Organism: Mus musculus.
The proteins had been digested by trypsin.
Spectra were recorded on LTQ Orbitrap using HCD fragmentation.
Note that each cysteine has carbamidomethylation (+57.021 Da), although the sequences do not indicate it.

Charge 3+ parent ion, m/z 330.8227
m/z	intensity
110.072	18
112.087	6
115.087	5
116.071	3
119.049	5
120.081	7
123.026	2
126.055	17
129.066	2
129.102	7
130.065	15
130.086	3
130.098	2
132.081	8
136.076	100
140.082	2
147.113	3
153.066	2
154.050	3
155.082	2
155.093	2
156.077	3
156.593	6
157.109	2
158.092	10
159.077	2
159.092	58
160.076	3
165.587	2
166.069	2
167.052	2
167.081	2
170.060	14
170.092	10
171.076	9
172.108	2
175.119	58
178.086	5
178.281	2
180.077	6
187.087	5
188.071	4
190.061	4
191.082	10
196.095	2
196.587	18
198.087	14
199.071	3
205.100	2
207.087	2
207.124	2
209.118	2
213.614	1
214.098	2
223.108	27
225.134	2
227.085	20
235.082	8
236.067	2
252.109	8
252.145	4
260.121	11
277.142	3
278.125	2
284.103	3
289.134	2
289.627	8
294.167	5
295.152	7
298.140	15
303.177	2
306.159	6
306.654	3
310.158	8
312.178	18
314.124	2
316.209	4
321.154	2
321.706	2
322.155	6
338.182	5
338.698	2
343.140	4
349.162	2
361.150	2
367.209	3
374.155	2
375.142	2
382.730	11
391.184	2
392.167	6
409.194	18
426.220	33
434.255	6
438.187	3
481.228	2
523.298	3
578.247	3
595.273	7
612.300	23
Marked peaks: 175.119 y1, 312.178 y2, 156.593 y2²⁺, 426.220 y3, 213.614 y3²⁺, 612.300 y4, 306.654 y4²⁺, 157.109 y1-H2O, 158.092 y1-NH3, 294.167 y2-H2O, 295.152 y2-NH3, 409.194 y3-NH3, 205.100 y3-NH3²⁺, 595.273 y4-NH3, 298.140 y4-NH3²⁺, 198.087 b2-H2O, 199.071 b2-NH3, 361.150 b3-H2O, 252.109 int NH, 438.187 int WNH, 110.072 imm. H, 112.087 imm. R-NH3, 136.076 imm. Y, 159.092 imm. W
Candidate: QSYWNHR (0.98)
Backbone bonds with an ion: 4 of 6
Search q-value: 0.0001
Species: Mus musculus
Observed mass: 989.446 Da
Residues the ladder does not order: Q1-Y3